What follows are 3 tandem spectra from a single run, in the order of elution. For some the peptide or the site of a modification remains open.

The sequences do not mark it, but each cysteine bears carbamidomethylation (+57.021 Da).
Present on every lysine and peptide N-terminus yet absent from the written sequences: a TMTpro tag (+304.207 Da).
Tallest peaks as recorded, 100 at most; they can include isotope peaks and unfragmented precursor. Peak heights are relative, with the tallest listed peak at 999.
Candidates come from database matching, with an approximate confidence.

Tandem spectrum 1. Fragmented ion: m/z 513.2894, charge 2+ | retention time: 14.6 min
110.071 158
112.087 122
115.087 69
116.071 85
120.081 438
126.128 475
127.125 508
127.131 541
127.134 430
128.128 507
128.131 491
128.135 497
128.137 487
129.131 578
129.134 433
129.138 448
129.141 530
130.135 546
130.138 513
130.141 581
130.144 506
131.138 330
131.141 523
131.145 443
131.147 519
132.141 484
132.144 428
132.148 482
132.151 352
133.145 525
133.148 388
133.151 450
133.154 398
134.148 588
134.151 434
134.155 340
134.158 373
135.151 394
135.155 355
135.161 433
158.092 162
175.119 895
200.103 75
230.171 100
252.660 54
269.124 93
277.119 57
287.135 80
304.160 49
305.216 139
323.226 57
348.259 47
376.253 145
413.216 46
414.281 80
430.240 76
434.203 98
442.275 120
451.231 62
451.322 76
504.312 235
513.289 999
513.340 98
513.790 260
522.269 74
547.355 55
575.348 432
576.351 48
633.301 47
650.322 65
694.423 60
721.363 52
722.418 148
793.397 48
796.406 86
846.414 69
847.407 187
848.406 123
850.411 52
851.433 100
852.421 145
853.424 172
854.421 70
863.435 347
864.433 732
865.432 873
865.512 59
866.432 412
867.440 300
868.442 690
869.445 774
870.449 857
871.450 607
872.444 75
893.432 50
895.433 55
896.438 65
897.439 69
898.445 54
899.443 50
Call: no peptide assigned
Observed mass: 1024.564 Da

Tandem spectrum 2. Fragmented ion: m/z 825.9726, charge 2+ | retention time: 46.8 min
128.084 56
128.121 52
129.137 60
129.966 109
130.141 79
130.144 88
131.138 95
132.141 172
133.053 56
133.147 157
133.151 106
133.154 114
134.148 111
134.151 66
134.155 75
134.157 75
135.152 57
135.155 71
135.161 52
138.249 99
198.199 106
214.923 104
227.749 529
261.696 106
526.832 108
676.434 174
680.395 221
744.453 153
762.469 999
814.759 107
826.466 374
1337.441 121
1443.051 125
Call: no confident match
Observed mass: 1649.931 Da

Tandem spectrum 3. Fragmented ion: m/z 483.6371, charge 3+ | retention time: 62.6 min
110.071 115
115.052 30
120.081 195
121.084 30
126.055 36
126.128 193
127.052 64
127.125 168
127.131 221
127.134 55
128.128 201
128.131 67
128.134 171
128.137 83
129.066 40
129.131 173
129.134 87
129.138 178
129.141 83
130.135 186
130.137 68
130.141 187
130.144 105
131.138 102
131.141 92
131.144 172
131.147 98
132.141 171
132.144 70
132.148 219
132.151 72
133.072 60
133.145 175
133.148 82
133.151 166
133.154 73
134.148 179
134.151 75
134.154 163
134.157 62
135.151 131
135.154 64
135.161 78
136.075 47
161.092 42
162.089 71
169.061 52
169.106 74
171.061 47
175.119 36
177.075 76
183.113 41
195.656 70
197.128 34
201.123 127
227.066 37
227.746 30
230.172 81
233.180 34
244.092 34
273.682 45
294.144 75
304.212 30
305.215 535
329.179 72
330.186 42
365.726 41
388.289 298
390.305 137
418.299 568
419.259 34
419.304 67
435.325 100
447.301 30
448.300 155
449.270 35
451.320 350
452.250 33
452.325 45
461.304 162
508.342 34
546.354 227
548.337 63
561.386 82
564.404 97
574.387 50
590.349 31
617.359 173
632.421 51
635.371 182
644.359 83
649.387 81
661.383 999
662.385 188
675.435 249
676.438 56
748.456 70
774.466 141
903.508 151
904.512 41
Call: unassigned
Observed mass: 1447.889 Da

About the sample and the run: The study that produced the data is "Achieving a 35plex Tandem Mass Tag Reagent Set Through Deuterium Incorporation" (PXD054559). The material is from Homo sapiens. Protein cleavage by trypsin. MS2 fragmentation method: HCD.